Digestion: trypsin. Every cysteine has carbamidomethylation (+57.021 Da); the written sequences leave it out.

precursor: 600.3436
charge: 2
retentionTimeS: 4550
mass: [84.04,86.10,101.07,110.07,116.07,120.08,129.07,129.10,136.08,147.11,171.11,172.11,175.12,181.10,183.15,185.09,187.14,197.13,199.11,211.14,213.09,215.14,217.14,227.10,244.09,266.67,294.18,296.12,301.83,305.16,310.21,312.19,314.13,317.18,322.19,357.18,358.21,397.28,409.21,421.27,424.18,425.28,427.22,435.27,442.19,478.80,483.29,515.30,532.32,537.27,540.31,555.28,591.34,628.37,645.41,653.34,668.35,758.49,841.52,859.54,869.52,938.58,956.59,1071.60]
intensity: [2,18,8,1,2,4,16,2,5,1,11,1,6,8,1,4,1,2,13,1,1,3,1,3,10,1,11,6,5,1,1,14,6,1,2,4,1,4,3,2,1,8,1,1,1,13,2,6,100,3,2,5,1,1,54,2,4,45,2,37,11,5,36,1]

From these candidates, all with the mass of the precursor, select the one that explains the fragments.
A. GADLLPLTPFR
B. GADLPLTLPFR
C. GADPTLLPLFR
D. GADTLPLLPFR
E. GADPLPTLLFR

GADPTLLPLFR, listed as C.

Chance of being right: 99%
Fragment annotation: y4 at 532.32 | y5 at 645.41 | y6 at 758.49 | y7 at 859.54 | y8 at 956.59 | Imm-L/I at 86.10 | b2 at 129.07 | int. PTL at 312.19 | int. PT at 199.11 | y8++ at 478.80 | int. PTL-H2O at 294.18 | int. PT-CO at 171.11 | b3 at 244.09 | int. PT-H2O at 181.10 | int. PTLL at 425.28 | a2 at 101.07 | y1 at 175.12 | int. DPT-H2O at 296.12 | y4-NH3 at 515.30 | int. DPT at 314.13 | y8-H2O at 938.58 | b6 at 555.28 | Imm-F at 120.08 | int. DP-CO at 185.09 | b7 at 668.35 | b6-H2O at 537.27 | int. TL at 215.14 | int. TL-H2O at 197.13 | y7-H2O at 841.52 | y7-H2O++ at 421.27 | y2 at 322.19 | y2-NH3 at 305.16 | int. TL-CO at 187.14 | int. DP at 213.09 | int. LP at 211.14 | int. LP-CO at 183.15 | b5 at 442.19 | y3 at 435.27 | int. PLF at 358.21 | int. DPTL at 427.22 | precursor-H2O++ at 591.34 | y5-NH3 at 628.37 | b5-H2O at 424.18